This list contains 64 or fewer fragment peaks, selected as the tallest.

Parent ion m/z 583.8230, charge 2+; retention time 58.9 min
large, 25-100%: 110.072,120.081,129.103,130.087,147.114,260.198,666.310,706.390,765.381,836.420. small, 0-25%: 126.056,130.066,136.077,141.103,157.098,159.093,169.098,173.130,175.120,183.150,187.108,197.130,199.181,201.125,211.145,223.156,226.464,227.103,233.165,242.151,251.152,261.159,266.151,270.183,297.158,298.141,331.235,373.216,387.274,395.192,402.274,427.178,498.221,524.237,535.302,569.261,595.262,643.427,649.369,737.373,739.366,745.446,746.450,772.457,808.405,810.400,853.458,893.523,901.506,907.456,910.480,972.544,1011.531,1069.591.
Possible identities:
#1 PPAEEAAVAALK: 0.99
Modifications: none; Formula: C52H87N13O17; Theoretical neutral mass: 1165.6343 Da; Explained intensity: 45%; Cleavages seen: 10 of 11; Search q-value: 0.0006; Precursor neutral mass: 1165.631 Da
Peak identities:
- 147.114: y1
- 260.198: y2
- 331.235: y3
- 402.274: y4
- 772.457: y8
- 901.506: y9
- 972.544: y10
- 1069.591: y11
- 535.302: y11 2+
- 266.151: b3
- 395.192: b4
- 524.237: b5
- 666.310: b7
- 765.381: b8
- 836.420: b9
- 907.456: b10
- 129.103: y1-H2O
- 130.087: y1-NH3
- 242.151: int AAV
- 298.141: int PAE
- 498.221: int PAEEA
- 569.261: int PAEEAA

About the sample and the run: The digestion used trypsin. MS/MS fragmentation: HCD.